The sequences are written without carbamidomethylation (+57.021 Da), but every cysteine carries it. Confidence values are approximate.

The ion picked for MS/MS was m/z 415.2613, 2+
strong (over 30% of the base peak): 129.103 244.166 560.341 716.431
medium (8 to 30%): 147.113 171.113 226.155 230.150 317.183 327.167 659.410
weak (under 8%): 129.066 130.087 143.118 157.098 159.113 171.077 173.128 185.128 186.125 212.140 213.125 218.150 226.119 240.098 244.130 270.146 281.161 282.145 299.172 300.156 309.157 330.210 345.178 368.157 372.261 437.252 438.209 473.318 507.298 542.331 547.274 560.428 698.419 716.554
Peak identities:
y1 +K	147.113
y2 +P	244.166
y3 +K	372.261
y5 +ST	560.341
y6 +V	659.410
y6²⁺	330.210
y7 +G	716.431
b2 +IG	171.113
y1-H2O	129.103
y1-NH3	130.087
y2-H2O	226.155
y5-H2O	542.331
y7-H2O	698.419
a2	143.118
internal-GV	157.098
internal-TK-H2O	212.140
internal-GVS-H2O	226.119
internal-TK	230.150
internal-GVS	244.130
internal-STK-H2O	299.172
internal-STK	317.183
internal-GVST	345.178
What it could be: {"IGVSTKPK": "near certain, 99%"}
Formula: C37H68N10O11
Calculated mass: 828.5069 Da
Taxon: Treponema denticola

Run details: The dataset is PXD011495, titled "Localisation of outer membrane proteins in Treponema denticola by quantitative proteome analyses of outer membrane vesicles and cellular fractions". Species: Treponema denticola ATCC 35405. Sample details: strain: ATCC 35405. For digestion, trypsin was used. What were the spectra measured on? Q Exactive.